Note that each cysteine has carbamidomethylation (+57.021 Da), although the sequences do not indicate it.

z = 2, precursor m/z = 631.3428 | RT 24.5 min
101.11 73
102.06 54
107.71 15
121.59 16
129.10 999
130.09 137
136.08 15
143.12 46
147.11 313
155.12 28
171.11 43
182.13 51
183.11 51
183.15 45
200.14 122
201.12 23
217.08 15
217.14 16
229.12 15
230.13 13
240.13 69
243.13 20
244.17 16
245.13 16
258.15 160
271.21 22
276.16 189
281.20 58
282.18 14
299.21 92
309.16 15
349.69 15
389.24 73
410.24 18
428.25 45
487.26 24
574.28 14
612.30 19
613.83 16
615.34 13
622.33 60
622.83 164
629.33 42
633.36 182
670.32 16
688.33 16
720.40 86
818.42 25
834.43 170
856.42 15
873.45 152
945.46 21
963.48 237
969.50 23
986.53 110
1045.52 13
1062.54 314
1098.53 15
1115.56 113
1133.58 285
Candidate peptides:
#1 KAVENSPFLEK: 0.99
Modified residues: none
Molecular formula: C57H92N14O18
Calculated mass: 1260.6714 Da
Share of listed intensity explained: 92%
Residues the ladder does not order: P7-F8
Ion assignments: a1 at 101.11, immonium E at 102.06, y1-H2O at 129.10, y1-NH3 at 130.09, int. AV-CO at 143.12, y1 at 147.11, int. AV at 171.11, b2-H2O at 182.13, b2-NH3 at 183.11, b2 at 200.14, int. VE-CO at 201.12, int. VE at 229.12, int. LE at 243.13, int. PF at 245.13, y2-H2O at 258.15, a3 at 271.21, y2 at 276.16, b3-H2O at 281.20, b3-NH3 at 282.18, b3 at 299.21, y3 at 389.24, b4-H2O at 410.24, b4 at 428.25, int. PFLE at 487.26, b6-NH3 at 612.30, p-H2O^2 at 622.33, p-NH3^2 at 622.83, b6 at 629.33, y5 at 633.36, y6 at 720.40, y7 at 834.43, b8-NH3 at 856.42, b8 at 873.45, y8-H2O at 945.46, y8 at 963.48, b9-NH3 at 969.50, b9 at 986.53, y9-NH3 at 1045.52, y9 at 1062.54, b10 at 1115.56, y10 at 1133.58

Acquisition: Recorded for this sample: organism: Frankia alni; strain: ACN14a. Peptides were produced with trypsin as the protease. Recorded on Q Exactive HF.